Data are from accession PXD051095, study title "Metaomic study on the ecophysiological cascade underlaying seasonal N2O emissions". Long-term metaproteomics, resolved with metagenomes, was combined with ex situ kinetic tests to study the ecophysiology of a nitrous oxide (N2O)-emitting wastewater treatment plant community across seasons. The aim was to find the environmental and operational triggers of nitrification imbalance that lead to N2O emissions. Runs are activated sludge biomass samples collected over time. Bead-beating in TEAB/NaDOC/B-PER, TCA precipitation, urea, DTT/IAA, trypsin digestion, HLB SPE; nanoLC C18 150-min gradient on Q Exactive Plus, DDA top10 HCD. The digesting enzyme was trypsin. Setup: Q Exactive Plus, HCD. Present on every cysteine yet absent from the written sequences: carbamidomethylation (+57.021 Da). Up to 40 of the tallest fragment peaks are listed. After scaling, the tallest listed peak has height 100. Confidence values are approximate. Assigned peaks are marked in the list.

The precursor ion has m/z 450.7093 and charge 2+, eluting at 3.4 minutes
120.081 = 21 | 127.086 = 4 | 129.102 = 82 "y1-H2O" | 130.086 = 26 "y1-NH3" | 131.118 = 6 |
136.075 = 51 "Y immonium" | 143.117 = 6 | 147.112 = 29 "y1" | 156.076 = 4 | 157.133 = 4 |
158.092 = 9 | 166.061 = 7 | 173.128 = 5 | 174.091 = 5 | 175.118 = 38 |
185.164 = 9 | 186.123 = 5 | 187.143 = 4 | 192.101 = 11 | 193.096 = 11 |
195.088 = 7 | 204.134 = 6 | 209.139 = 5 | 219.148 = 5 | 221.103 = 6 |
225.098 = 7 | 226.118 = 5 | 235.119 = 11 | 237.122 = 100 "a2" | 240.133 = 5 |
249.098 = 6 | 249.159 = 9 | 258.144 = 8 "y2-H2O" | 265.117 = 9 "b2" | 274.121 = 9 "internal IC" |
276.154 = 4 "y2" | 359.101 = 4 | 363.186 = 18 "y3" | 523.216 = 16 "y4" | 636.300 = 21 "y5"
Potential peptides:
#1 TYICSEK | 98%
Modified residues: only the fixed ones | Formula: C38H61N9O14S | Calculated mass: 899.4059 Da | Intensity explained: 62% | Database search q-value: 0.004 | Residues whose order the peaks leave open: T1-Y2